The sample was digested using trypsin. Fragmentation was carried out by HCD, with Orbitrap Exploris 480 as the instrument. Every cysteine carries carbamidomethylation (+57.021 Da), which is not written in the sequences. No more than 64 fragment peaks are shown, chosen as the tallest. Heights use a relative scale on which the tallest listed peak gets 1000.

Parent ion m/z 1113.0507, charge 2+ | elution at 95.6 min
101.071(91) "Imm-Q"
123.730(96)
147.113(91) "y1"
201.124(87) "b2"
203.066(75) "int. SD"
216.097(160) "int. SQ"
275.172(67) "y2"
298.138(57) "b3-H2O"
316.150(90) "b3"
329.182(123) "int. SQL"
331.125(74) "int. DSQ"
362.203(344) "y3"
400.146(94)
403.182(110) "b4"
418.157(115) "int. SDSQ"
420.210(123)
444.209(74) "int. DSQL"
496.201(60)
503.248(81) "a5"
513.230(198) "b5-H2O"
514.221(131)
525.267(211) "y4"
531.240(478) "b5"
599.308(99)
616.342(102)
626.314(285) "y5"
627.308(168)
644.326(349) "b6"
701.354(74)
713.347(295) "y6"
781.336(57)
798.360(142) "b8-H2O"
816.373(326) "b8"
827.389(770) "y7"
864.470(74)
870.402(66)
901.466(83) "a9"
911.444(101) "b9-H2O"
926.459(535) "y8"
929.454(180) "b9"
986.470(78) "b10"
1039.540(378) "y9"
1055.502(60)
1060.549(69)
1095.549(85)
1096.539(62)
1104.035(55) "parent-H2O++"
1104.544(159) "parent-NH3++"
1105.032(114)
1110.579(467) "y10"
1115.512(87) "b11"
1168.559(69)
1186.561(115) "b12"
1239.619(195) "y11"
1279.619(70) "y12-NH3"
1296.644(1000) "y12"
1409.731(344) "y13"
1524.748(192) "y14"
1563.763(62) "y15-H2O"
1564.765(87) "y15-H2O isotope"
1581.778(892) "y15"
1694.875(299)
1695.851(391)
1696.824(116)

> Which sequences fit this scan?
1. LSDSQLGDLGEALVNSTYSQK	99%

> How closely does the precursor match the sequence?
The deviation from the calculated m/z of 1113.0502 is +0.4 ppm.